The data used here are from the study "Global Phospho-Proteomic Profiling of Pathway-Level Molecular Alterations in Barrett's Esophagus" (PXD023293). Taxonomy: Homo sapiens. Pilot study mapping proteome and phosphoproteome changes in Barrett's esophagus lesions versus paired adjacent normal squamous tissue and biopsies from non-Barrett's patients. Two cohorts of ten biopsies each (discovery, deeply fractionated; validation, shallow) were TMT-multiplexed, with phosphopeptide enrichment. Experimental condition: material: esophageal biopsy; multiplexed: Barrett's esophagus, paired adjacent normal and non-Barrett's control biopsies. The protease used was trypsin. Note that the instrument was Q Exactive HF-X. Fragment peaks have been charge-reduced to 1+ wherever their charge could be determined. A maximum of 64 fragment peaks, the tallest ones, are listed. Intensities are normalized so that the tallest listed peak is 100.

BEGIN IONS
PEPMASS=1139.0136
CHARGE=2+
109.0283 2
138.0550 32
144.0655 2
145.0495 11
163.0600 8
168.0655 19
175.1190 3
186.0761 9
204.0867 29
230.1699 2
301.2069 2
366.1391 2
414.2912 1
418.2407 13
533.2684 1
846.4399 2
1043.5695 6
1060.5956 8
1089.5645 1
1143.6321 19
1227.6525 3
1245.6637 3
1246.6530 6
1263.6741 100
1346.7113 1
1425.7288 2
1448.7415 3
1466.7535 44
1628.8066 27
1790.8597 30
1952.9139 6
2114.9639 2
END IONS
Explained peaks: 175.1190 (y1), 418.2407 (y4), 533.2684 (y5), 301.2069 (b1), 414.2912 (b2), 138.0550 (ox HexNAc fragment), 144.0655 (ox HexNAc fragment), 168.0655 (ox HexNAc-2H2O), 186.0761 (ox HexNAc-H2O), 204.0867 (ox HexNAc), 366.1391 (ox HexHexNAc), 1060.5956 (Y0), 1263.6741 (Y1), 1466.7535 (Y2), 1628.8066 (Y3), 1790.8597 (Y4), 1952.9139 (Y5), 230.1699 (cleaved tag)
Assignment: [TMT6plex]-AIN[Glycan:HexNAc2Hex5]DTAAR
Estimated confidence: 90%
Elemental formula: C87[13C]4H154N15[15N]O50
Intensity explained: 83%
Protein's organism: Homo sapiens
Measured neutral mass: 2276.013 Da
Residues the ladder does not order: T5-A7